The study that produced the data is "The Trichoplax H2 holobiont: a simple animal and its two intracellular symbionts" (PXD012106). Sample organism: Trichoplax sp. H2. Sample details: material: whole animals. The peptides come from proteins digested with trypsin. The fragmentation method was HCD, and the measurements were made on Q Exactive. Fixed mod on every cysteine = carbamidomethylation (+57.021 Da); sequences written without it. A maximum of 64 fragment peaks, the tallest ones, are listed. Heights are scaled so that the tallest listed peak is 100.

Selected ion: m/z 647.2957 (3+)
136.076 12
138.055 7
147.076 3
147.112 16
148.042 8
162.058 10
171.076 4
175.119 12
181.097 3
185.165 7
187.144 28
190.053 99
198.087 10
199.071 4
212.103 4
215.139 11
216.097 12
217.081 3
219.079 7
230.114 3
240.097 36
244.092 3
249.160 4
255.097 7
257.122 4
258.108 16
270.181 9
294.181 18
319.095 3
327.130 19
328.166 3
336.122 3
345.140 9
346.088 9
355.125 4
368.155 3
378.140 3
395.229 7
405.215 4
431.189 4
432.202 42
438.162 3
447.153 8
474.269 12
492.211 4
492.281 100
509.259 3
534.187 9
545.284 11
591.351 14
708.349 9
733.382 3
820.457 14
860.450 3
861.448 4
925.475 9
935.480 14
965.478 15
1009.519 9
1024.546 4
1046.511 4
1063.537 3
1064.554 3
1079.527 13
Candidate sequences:
  [Acetyl]-M[Oxidation]EQSSQQQDTQVPTFK, secure, 99%
Modifications: acetylation on the N-terminus and oxidation on M1
Calculated monoisotopic mass: 1938.8629 Da
Matched intensity: 63%
Backbone bonds with an ion: 12 of 15
Protein: GTP-binding nuclear protein (TRIADDRAFT_50649, B3S4L7)
Stretches of unproven order: S5-Q7, T10-Q11
Explained peaks:
147.112 y1
294.181 y2
395.229 y3
492.281 y4
591.351 y5
820.457 y7
935.480 y8
1063.537 y9
190.053 b1
319.095 b2
447.153 b3
534.187 b4
474.269 y4-18
1046.511 y9-17
255.097 b2-64
162.058 a1
198.087 int QS-18
199.071 int DT-18
212.103 int TQ-18
216.097 int QS
217.081 int DT
230.114 int TQ
240.097 int EQ-18
244.092 int QD
257.122 int QQ
258.108 int EQ
327.130 int EQS-18
345.140 int EQS
431.189 int QSSQ